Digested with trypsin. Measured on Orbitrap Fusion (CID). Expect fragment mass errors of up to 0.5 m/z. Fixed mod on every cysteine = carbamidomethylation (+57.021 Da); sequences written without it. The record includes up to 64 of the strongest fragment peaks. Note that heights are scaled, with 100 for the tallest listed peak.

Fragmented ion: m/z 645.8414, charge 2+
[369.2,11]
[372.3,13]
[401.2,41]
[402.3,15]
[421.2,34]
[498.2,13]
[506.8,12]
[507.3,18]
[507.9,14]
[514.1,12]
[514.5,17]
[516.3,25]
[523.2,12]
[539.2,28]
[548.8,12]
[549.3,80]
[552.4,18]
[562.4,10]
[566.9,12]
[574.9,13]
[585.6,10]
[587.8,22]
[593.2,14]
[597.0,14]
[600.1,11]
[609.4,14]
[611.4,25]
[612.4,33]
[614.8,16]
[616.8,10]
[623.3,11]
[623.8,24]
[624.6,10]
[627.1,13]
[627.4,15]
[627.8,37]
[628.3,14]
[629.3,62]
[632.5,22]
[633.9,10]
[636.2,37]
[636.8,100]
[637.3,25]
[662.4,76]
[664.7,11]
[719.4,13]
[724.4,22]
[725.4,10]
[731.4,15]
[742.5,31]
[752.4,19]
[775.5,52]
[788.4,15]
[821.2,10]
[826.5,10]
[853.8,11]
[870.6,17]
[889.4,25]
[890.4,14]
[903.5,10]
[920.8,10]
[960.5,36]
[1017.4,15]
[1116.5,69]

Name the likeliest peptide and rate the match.
GTTAGQIIQM(ox)VR
Match confidence: high, 99%

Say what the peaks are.
421.2 = y3, 549.3 = y4, 662.4 = y5, 775.5 = y6, 903.5 = y7, 960.5 = y8, 566.9 = y10 2+, 516.3 = b6, 629.3 = b7, 742.5 = b8, 870.6 = b9, 1017.4 = b10, 1116.5 = b11, 498.2 = b6-H2O, 611.4 = b7-H2O, 724.4 = b8-H2O, 636.8 = precursor-H2O 2+, 725.4 = b8-H2O M+1

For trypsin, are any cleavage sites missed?
Zero.